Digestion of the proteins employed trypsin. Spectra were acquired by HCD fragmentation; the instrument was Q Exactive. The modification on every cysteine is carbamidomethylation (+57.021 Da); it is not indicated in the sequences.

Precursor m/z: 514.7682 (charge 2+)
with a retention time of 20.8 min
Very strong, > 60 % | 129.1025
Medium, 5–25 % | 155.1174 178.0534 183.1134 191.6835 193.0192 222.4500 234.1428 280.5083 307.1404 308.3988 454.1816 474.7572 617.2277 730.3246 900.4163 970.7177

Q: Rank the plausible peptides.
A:
1. KAVLYM[+15.9949]CK 99%

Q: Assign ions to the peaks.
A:
  129.1025 y1-H2O
  183.1134 b2-NH3
  307.1404 y2
  454.1816 y3
  730.3246 y5
  900.4163 y7

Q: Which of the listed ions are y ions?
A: y2, y3, y5 and y7.

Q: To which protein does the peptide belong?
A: Prostaglandin-H2 D-isomerase (Ptgds, O09114, Mus musculus), residues 59 to 66.

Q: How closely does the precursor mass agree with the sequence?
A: By calculation the m/z is 514.7670, which means an error of +2.3 ppm.